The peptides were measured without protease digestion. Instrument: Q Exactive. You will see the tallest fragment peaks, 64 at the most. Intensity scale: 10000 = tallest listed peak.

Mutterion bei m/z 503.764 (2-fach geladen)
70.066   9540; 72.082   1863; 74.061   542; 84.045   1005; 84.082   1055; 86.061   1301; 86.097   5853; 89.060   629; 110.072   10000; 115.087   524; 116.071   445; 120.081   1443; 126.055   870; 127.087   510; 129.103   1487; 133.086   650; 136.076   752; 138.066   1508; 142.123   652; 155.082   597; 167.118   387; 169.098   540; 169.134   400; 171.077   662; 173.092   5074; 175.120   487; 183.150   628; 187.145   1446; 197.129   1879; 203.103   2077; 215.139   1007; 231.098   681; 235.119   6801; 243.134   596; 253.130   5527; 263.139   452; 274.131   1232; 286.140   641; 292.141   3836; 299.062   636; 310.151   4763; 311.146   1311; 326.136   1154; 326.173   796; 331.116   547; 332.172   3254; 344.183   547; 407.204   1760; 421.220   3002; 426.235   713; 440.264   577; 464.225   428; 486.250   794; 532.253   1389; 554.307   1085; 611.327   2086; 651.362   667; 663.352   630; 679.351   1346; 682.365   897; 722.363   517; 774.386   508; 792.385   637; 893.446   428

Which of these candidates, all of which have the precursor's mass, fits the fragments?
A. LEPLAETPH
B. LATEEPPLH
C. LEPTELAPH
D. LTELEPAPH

Which one? D, LTELEPAPH.

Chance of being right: 98%
Assignments: 253.130 [y2 +PH], 421.220 [y4 +PA], 663.352 [y6 +LE], 332.172 [y6^2], 792.385 [y7 +E], 893.446 [y8 +T], 215.139 [b2 +LT], 344.183 [b3 +E], 138.066 [y1-H2O], 235.119 [y2-H2O], 532.253 [y5-H2O], 774.386 [y7-H2O], 197.129 [b2-H2O], 326.173 [b3-H2O], 187.145 [a2], 169.098 [internal PA], 203.103 [internal TE-CO], 231.098 [internal TE], 243.134 [internal EL], 70.066 [Imm-P], 74.061 [Imm-T], 84.045 [Imm-E-H2O], 86.097 [Imm-L/I], 110.072 [Imm-H]